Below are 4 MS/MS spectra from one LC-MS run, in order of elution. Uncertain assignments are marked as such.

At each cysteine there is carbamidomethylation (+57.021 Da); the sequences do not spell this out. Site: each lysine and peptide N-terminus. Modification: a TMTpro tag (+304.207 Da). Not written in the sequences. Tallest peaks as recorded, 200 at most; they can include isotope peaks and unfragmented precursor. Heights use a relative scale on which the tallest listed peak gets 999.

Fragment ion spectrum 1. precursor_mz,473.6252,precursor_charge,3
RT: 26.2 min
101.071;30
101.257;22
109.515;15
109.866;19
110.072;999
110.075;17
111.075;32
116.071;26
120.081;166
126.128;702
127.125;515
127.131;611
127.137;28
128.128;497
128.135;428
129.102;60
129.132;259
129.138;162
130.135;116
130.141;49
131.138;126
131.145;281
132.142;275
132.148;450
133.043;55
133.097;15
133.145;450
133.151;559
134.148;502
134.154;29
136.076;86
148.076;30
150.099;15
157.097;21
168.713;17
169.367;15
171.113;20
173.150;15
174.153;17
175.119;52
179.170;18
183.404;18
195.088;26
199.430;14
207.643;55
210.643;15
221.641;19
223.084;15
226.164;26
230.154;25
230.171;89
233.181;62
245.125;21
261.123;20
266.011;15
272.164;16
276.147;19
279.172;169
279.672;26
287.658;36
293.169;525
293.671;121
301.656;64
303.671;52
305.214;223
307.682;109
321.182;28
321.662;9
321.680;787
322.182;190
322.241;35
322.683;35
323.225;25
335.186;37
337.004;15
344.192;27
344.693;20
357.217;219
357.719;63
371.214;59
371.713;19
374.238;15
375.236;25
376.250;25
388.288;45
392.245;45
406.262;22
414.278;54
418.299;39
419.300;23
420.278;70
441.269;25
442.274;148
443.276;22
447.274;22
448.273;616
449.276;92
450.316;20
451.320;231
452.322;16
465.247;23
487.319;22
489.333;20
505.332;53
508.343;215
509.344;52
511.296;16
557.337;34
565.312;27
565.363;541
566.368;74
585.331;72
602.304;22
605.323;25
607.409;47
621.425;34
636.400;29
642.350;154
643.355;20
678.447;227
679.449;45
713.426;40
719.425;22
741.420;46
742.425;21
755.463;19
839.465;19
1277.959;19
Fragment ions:
m/z 110.07: imm H
m/z 111.08: imm H 13C
m/z 126.13: tag reporter
m/z 127.13: tag reporter
m/z 127.13: tag reporter
m/z 127.14: tag reporter
m/z 128.13: tag reporter
m/z 128.14: tag reporter
m/z 129.10: int GV-CO
m/z 129.13: tag reporter
m/z 129.14: tag reporter
m/z 130.14: tag reporter
m/z 130.14: tag reporter
m/z 131.14: tag reporter
m/z 131.15: tag reporter
m/z 132.14: tag reporter
m/z 132.15: tag reporter
m/z 133.15: tag reporter
m/z 133.15: tag reporter
m/z 134.15: tag reporter
m/z 134.15: tag reporter
m/z 157.10: int GV
m/z 171.11: int LG
m/z 195.09: int HG
m/z 226.16: y1 2+
m/z 293.17: b2 2+
m/z 293.67: b2 2+ 13C
m/z 305.21: whole tag
m/z 321.68: b3 2+
m/z 322.18: b3 2+ 13C
m/z 322.68: b3 2+ 13C2
m/z 371.21: b4 2+
m/z 371.71: b4 2+ 13C
m/z 420.28: a1
m/z 448.27: b1
m/z 449.28: b1 13C
m/z 451.32: y1
m/z 452.32: y1 13C
m/z 508.34: y2
m/z 509.34: y2 13C
m/z 557.34: a2
m/z 565.36: y3
m/z 566.37: y3 13C
m/z 585.33: b2
m/z 642.35: b3
m/z 643.36: b3 13C
m/z 678.45: y4
m/z 679.45: y4 13C
m/z 713.43: a4
m/z 741.42: b4
m/z 742.43: b4 13C
Putative peptide: E(me)HGVLGGK (probable, 90%)
Explained intensity: 80%
Bond coverage: 7 of 7

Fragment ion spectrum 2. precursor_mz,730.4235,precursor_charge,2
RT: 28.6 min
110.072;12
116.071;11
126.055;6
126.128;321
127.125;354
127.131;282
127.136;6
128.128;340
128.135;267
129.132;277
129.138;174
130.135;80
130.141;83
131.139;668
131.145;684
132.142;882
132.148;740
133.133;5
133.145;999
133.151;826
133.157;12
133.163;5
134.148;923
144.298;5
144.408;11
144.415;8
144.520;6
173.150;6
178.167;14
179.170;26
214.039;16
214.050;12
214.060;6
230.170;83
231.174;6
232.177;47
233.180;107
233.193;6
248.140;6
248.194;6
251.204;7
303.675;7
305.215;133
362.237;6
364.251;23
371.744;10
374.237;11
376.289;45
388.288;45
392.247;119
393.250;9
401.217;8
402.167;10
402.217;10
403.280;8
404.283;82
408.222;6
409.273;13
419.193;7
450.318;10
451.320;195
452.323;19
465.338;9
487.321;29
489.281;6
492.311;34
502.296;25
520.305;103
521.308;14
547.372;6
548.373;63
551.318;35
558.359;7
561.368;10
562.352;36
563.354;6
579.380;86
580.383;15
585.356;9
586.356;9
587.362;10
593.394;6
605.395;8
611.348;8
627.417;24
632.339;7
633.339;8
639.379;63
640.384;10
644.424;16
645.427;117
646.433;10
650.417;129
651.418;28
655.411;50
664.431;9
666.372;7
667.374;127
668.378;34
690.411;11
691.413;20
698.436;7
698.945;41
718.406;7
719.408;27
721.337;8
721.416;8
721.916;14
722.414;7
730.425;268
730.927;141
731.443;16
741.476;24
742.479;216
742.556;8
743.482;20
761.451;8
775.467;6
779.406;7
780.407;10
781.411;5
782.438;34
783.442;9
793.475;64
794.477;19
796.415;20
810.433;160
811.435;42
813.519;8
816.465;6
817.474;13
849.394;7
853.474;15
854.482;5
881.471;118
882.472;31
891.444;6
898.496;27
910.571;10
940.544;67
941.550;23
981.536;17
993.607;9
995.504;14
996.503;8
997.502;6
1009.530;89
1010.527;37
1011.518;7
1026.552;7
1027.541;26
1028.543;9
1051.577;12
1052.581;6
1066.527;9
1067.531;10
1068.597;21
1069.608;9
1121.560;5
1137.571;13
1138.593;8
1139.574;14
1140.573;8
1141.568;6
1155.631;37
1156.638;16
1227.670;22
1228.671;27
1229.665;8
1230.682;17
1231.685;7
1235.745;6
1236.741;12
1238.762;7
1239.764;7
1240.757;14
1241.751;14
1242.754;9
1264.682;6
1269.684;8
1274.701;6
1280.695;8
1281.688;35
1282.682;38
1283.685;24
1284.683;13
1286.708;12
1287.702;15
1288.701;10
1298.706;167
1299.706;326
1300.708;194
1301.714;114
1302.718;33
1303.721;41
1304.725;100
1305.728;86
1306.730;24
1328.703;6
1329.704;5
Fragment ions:
m/z 126.13: tag reporter
m/z 127.13: tag reporter
m/z 127.13: tag reporter
m/z 127.14: tag reporter
m/z 128.13: tag reporter
m/z 128.14: tag reporter
m/z 129.13: tag reporter
m/z 129.14: tag reporter
m/z 130.14: tag reporter
m/z 130.14: tag reporter
m/z 131.14: tag reporter
m/z 131.15: tag reporter
m/z 132.14: tag reporter
m/z 132.15: tag reporter
m/z 133.15: tag reporter
m/z 133.15: tag reporter
m/z 133.16: tag reporter
m/z 134.15: tag reporter
m/z 305.22: whole tag
m/z 364.25: a1
m/z 392.25: b1
m/z 393.25: b1 13C
m/z 419.19: int QFE(me)
m/z 451.32: y1
m/z 452.32: y1 13C
m/z 492.31: a2
m/z 502.30: b2-H2O
m/z 520.31: b2
m/z 521.31: b2 13C
m/z 561.37: y2-H2O
m/z 562.35: y2-NH3
m/z 563.35: y2-NH3 13C
m/z 579.38: y2
m/z 580.38: y2 13C
m/z 639.38: a3
m/z 640.38: a3 13C
m/z 650.42: y3
m/z 651.42: y3 13C
m/z 667.37: b3
m/z 668.38: b3 13C
m/z 721.42: precursor-H2O 2+
m/z 721.92: precursor-NH3 2+
m/z 722.41: precursor-NH3 2+ 13C
m/z 730.43: precursor 2+
m/z 730.93: precursor 2+ 13C
m/z 775.47: y4-H2O
m/z 782.44: a4
m/z 783.44: a4 13C
m/z 793.48: y4
m/z 794.48: y4 13C
m/z 810.43: b4
m/z 811.44: b4 13C
m/z 853.47: a5
m/z 854.48: a5 13C
m/z 881.47: b5
m/z 882.47: b5 13C
m/z 940.54: y5
m/z 941.55: y5 13C
m/z 981.54: a6
m/z 1009.53: b6
m/z 1010.53: b6 13C
m/z 1051.58: y6-NH3
m/z 1052.58: y6-NH3 13C
m/z 1068.60: y6
m/z 1069.61: y6 13C
Putative peptide: SQFE(me)AQK (probable, 90%)
Explained intensity: 76%
Bond coverage: 6 of 6

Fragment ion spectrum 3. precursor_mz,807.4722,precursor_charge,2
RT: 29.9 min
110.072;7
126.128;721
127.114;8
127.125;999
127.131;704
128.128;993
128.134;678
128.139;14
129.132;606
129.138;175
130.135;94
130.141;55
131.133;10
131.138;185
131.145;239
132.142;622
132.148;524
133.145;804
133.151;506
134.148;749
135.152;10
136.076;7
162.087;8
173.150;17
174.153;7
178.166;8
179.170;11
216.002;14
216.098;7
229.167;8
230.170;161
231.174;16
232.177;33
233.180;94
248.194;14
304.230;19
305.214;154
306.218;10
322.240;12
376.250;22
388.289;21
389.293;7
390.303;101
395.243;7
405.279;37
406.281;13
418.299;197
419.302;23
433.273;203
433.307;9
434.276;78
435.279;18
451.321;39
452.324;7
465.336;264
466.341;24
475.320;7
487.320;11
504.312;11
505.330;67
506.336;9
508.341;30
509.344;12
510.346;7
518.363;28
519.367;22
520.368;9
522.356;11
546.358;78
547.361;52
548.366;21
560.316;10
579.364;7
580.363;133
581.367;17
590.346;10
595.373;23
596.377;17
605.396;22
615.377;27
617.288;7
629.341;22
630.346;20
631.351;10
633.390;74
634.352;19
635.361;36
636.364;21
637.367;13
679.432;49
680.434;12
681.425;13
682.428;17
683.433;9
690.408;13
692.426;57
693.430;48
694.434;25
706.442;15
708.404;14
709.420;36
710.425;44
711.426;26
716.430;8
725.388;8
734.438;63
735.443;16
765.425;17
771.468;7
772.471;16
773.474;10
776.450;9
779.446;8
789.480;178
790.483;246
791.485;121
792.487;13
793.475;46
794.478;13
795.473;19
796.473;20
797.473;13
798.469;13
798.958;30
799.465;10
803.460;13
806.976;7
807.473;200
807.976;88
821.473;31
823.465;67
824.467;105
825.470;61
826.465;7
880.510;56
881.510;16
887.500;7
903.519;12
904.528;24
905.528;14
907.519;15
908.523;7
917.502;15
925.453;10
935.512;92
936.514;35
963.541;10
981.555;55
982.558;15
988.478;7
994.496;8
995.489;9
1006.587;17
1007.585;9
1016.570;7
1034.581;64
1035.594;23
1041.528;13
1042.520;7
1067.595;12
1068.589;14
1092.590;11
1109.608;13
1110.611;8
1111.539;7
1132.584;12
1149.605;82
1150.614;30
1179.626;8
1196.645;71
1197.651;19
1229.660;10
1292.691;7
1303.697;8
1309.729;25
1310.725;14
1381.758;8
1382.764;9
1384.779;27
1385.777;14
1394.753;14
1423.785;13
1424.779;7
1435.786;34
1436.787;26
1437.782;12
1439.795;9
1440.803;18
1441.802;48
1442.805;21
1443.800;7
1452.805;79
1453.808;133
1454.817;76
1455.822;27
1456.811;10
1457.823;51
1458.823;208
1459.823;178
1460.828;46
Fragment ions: nothing assigned
Putative peptide: unidentified

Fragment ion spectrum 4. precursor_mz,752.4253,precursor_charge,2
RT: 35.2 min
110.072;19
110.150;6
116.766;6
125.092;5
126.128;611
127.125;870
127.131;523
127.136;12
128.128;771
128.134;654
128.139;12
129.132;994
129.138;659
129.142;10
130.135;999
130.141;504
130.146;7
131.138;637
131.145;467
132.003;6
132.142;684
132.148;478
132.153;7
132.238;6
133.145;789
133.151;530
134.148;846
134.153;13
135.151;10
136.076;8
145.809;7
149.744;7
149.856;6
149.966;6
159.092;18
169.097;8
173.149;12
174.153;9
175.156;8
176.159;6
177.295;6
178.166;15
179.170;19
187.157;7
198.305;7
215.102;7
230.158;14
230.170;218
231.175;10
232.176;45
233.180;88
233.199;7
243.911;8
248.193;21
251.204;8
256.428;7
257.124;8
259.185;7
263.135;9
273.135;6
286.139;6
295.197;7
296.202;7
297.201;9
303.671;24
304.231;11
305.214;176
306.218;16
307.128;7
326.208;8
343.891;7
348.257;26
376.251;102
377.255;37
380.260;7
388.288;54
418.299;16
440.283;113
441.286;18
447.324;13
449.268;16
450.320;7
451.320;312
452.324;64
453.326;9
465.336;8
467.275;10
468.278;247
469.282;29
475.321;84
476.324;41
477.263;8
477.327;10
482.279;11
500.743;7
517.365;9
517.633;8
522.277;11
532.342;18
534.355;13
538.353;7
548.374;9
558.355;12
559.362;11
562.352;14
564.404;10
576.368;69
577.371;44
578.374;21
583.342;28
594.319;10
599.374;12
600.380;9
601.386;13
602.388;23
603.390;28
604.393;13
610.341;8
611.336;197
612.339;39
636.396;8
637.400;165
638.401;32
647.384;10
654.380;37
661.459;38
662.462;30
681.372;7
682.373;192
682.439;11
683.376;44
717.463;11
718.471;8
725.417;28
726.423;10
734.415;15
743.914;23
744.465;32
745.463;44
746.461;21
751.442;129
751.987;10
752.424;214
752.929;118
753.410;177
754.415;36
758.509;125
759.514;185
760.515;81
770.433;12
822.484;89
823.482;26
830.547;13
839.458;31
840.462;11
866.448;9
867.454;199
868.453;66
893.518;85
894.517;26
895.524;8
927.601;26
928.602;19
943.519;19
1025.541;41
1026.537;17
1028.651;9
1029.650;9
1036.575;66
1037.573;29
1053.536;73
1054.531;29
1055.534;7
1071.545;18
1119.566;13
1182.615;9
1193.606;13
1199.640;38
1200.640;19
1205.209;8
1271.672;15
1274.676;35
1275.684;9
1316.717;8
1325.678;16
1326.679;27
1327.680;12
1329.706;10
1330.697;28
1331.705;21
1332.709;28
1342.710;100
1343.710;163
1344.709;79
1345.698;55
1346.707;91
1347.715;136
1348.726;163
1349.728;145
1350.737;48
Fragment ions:
m/z 126.13: tag reporter
m/z 127.13: tag reporter
m/z 127.13: tag reporter
m/z 127.14: tag reporter
m/z 128.13: tag reporter
m/z 128.13: tag reporter
m/z 128.14: tag reporter
m/z 129.13: tag reporter
m/z 129.14: tag reporter
m/z 129.14: tag reporter
m/z 130.14: tag reporter
m/z 130.14: tag reporter
m/z 130.15: tag reporter
m/z 131.14: tag reporter
m/z 131.15: tag reporter
m/z 132.14: tag reporter
m/z 132.15: tag reporter
m/z 132.15: tag reporter
m/z 133.15: tag reporter
m/z 133.15: tag reporter
m/z 134.15: tag reporter
m/z 134.15: tag reporter
m/z 135.15: tag reporter
m/z 136.08: imm Y
m/z 159.09: imm W
m/z 257.12: int AAN
m/z 286.14: int E(me)AA
m/z 305.21: whole tag
m/z 306.22: whole tag 13C
m/z 440.28: a1
m/z 441.29: a1 13C
m/z 451.32: y1
m/z 452.32: y1 13C
m/z 453.33: y1 13C2
m/z 468.28: b1
m/z 469.28: b1 13C
m/z 583.34: a2
m/z 611.34: b2
m/z 612.34: b2 13C
m/z 637.40: y2
m/z 638.40: y2 13C
m/z 654.38: a3
m/z 682.37: b3
m/z 683.38: b3 13C
m/z 734.42: y3-NH3
m/z 743.91: precursor-NH3 2+
m/z 752.42: precursor 2+
m/z 752.93: precursor 2+ 13C
m/z 822.48: y4
m/z 823.48: y4 13C
m/z 839.46: a5
m/z 840.46: a5 13C
m/z 867.45: b5
m/z 868.45: b5 13C
m/z 893.52: y5
m/z 894.52: y5 13C
m/z 895.52: y5 13C2
m/z 1025.54: a6
m/z 1026.54: a6 13C
m/z 1036.58: y6
m/z 1037.57: y6 13C
m/z 1053.54: b6
m/z 1054.53: b6 13C
m/z 1055.53: b6 13C2
Putative peptide: YE(me)AANWK (probable, 90%)
Explained intensity: 78%
Bond coverage: 5 of 6

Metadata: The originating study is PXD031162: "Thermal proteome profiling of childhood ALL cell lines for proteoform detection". The sample comes from Homo sapiens. Conditions of this sample: material: cells; health: childhood B cell precursor acute lymphoblastic leukemia; extract: soluble protein after heat treatment; fraction: 56. Digestion of the proteins employed trypsin. Setup: Q Exactive HF, HCD.